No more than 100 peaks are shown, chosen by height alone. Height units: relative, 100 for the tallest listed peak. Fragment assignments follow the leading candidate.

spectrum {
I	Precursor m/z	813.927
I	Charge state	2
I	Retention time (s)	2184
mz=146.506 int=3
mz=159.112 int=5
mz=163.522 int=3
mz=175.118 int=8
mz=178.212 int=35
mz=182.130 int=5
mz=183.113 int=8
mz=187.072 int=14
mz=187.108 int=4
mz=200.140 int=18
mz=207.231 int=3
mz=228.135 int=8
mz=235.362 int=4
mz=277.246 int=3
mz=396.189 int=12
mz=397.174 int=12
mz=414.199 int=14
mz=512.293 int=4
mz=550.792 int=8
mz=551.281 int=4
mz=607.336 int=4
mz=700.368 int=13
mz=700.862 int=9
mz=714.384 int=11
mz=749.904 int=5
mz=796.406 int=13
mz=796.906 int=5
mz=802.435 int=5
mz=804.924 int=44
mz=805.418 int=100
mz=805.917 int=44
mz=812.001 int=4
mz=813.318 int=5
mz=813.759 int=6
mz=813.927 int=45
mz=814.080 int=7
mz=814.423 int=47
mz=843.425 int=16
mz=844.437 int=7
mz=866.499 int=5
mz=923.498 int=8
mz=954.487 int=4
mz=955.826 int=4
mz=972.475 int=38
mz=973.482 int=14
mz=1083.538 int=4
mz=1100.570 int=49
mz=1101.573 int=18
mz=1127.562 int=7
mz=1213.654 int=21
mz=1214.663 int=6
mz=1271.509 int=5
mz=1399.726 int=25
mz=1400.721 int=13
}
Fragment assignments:
ion	m/z
y1 +R	175.118
y4 +SHL	512.293
y6 +TT	714.384
y7 +E	843.425
y8 +E	972.475
y9 +K	1100.570
y9²⁺	550.792
y10 +I	1213.654
y10²⁺	607.336
y12 +GE	1399.726
y12²⁺	700.368
y13²⁺ +V	749.904
b2 +QV	228.135
b4 +GE	414.199
y9-NH3	1083.538
b4-H2O	396.189
b4-NH3	397.174
a2	200.140
p-H2O²⁺	804.924
p-NH3²⁺	805.418
p²⁺	813.927
internal GE	187.072
p-NH3²⁺ 13C	805.917
p²⁺ 13C	814.423
y8 13C	973.482
y9 13C	1101.573
y10 13C	1214.663
y12 13C	1400.721
Top hit: QVGEIKEETTSHLR (0.99)
Mods: none | Calculated mass: 1625.8373 Da | Intensity explained: 78% | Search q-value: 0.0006 | From protein: Kininogen 1 (KNG1, A0A1D5RJ77) | Observed mass: 1625.839 Da | Order not shown by the fragments: G3-E4, S11-L13

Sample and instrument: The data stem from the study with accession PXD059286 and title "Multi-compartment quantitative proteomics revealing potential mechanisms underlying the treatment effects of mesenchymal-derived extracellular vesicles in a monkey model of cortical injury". Organism of origin: Macaca mulatta. Conditions of this sample: material: depleted plasma; health: cortical injury of primary motor cortex; time: 14 days after injury (before second infusion). The protein sample was treated with trypsin for digestion. Instrument and fragmentation method: Orbitrap Fusion Lumos, HCD.